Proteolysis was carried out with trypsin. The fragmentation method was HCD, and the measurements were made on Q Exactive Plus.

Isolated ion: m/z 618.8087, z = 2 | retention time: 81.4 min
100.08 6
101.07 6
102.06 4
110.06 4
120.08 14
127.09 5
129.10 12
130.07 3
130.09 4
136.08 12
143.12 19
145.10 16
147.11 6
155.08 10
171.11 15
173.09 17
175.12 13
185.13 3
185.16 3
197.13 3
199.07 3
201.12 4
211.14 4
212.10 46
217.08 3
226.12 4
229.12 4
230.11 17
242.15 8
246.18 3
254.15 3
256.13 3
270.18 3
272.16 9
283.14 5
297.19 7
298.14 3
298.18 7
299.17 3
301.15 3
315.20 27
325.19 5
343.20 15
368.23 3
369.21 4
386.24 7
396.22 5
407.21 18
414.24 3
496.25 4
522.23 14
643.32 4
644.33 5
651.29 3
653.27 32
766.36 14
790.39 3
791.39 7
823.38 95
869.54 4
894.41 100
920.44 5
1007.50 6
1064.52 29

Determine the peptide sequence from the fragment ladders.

The precursor's neutral mass is 1235.603 Da, given m/z 618.8087 and charge 2+.

y ladder from the C-terminus, baseline water + proton = 19.018:
y1 175.12: +156.10 = R
y3 407.21: +232.09 = a gap that fits M + T (order open)
y4 522.23: +115.02 = D
y5 653.27: +131.04 = M
y6 766.36: +113.09 = L/I
y7 823.38: +57.02 = G
y8 894.41: +71.03 = A
y9 1007.50: +113.09 = L/I
y10 1064.52: +57.02 = G
What is left from the last y ion to MH+: 172.09 = a gap that fits A + T (order open)

b series, N-terminal end first, starting from the mass of a proton (1.007):
b2 173.09: +172.08 = a gap that fits A + T (order open)
b3 230.11: +57.02 = G
b4 343.20: +113.09 = L/I
b5 414.24: +71.04 = A

The steps fix [172.08]GLAGLMD[232.09]R, where a mass stands for residues that they leave open. L is written for L/I.

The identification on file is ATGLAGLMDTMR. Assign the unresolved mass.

172.08: AT, 172.085 by calculation
232.09: TM, 232.088 by calculation
Total: 1235.600 Da calculated, 1235.603 Da from the precursor.

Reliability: high
Peak assignments:
m/z 143.12: int GL-CO
m/z 145.10: a2
m/z 155.08: b2-H2O
m/z 171.11: int GL
m/z 173.09: b2
m/z 175.12: y1
m/z 185.13: int LA
m/z 199.07: int DT-H2O
m/z 212.10: b3-H2O
m/z 217.08: int DT
m/z 230.11: b3
m/z 242.15: int GLA
m/z 254.15: int TGL-H2O
m/z 272.16: int TGL
m/z 299.17: int GLAG
m/z 315.20: a4
m/z 325.19: b4-H2O
m/z 343.20: b4
m/z 386.24: a5
m/z 396.22: b5-H2O
m/z 407.21: y3
m/z 414.24: b5
m/z 522.23: y4
m/z 653.27: y5
m/z 766.36: y6
m/z 823.38: y7
m/z 894.41: y8
m/z 1007.50: y9
m/z 1064.52: y10